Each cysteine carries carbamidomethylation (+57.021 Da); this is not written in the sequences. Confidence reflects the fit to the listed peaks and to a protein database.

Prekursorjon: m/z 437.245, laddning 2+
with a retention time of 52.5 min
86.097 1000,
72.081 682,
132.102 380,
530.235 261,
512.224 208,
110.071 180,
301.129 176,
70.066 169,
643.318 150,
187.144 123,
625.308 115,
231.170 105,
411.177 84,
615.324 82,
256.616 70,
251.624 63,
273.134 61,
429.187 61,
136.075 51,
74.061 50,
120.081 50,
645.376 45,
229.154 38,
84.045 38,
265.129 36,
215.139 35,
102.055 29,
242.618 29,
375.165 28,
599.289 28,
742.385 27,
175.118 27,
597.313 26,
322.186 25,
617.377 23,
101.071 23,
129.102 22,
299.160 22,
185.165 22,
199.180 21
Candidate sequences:
  HYQTLVI (prob. 0.95)
Calculated monoisotopic mass: 872.4756 Da | Share of listed intensity explained: 85% | Bond coverage: 5 of 6 | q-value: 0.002 | Organism: Homo sapiens | Neutral mass: 872.475 Da | Cleavage: one end was not made by the enzyme | Order not fixed by the main ion series: H1-Y2
Matched peaks: 72.081 imm(V); 74.061 imm(T); 84.045 imm(Q-NH3); 86.097 imm(L/I); 101.071 imm(Q); 110.071 imm(H); 132.102 y1; 136.075 imm(Y); 187.144 internal TL-CO; 215.139 internal TL; 231.170 y2; 256.616 b4-H2O^2; 273.134 a2; 301.129 b2; 411.177 b3-H2O; 429.187 b3; 512.224 b4-H2O; 530.235 b4; 615.324 a5; 625.308 b5-H2O; 643.318 b5; 742.385 b6

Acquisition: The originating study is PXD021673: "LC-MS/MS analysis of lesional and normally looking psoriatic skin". Sample source (organism): Homo sapiens. Experimental condition: material: healthy skin; clinical group: healthy volunteer. enzyme=trypsin. Tandem mass spectra were obtained on Q Exactive by means of HCD fragmentation.